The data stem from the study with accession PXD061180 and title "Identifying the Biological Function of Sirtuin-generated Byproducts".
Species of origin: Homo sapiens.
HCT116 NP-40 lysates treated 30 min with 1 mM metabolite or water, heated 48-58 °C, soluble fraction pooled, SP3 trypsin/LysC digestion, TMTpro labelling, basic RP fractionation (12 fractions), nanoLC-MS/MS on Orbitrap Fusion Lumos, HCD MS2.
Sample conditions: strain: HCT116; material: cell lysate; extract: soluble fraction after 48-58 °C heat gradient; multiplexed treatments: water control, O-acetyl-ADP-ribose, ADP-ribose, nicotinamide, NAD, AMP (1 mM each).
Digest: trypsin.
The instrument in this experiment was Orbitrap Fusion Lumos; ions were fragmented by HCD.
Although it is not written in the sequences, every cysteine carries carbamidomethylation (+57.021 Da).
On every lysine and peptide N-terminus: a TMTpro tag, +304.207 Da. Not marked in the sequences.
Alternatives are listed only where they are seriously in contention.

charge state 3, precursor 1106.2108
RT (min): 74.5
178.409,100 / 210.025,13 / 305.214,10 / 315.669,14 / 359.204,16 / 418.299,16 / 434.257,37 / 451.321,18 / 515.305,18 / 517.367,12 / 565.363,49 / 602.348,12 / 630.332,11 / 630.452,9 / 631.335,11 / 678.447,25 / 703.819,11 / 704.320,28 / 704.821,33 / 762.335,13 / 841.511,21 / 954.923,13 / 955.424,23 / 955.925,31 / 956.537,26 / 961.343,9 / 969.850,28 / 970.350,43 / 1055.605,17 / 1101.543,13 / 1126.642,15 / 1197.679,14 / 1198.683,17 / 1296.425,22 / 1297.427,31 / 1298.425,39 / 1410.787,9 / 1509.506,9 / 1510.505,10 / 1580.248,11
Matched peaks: 359.204 = y(3) +PSR | 515.305 = y(4) +R | 630.332 = y(5) +D | 315.669 = y(5) 2+ | 703.819 = y(12) 2+ | 418.299 = b(1) +L | 517.367 = b(2) +V | 630.452 = b(3) +I | 305.214 = intact tag
Match: LVIASTLYEDGTLDDGEYNPTDDRPSR (fairly high)
Mods: only the fixed ones
Monoisotopic mass: 3315.6067 Da
Mass error: +1.2 ppm
Bonds covered: 7 of 26
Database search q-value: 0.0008
From protein: DNA-directed RNA polymerases I, II, and III subunit RPABC3 (POLR2H, P52434)
Residues: 58-84
Organism: Homo sapiens